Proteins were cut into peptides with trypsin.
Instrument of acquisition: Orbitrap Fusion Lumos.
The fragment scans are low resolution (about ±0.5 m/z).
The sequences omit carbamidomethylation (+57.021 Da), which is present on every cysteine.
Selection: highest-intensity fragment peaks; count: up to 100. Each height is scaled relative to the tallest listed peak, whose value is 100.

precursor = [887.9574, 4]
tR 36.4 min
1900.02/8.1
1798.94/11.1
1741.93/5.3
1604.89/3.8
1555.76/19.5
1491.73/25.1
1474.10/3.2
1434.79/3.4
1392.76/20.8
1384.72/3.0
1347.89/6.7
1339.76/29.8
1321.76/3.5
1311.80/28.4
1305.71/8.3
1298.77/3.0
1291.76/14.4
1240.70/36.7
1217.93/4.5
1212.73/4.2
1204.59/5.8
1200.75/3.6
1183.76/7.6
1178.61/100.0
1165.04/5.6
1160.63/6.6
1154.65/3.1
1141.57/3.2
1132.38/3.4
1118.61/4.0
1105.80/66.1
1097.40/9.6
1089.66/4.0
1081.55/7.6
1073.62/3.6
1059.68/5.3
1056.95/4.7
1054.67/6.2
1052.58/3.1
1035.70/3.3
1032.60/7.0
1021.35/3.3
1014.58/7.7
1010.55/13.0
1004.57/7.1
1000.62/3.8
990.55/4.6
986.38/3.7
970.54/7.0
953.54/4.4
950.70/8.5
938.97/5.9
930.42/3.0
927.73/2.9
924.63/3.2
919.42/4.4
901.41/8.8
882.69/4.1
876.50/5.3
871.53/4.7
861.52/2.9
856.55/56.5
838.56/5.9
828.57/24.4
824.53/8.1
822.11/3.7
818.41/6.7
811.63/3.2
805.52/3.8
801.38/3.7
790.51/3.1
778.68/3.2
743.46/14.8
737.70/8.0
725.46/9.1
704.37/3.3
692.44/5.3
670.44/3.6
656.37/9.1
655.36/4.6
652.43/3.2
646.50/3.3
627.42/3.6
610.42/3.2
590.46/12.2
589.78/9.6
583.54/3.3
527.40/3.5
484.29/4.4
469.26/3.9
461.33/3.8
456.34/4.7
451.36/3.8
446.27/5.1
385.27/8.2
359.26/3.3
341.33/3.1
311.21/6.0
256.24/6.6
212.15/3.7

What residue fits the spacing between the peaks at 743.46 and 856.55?
Observed difference: 113.09. Matching residue: leucine or isoleucine (L/I). Residue mass: 113.08.

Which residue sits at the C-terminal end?
Arginine (R).

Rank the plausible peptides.
#1 RLTGVESIPTEGVPNVTGWYTLPAGESFETGKR [high, 99%]

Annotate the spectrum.
461.33 y4; 527.40 b5; 589.78 y11(2+); 590.46 y5; 646.50 y12(2+); 656.37 b6; 670.44 b13(2+); 725.46 b7-18; 743.46 b7; 824.53 y7; 828.57 a8; 838.56 b8-18; 856.55 b8; 871.53 y15(2+); 950.70 y17(2+); 1010.55 y9; 1054.67 b10; 1081.55 y10; 1105.80 y20(2+); 1160.63 y11-18; 1178.61 y11; 1212.73 a12; 1240.70 b12; 1291.76 y12; 1311.80 a13; 1321.76 b13-18; 1339.76 b13; 1392.76 y13; 1555.76 y14; 1741.93 y15; 1798.94 y16; 1900.02 y17

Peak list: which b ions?
b5, b6, b7, b8, b10, b12 and b13.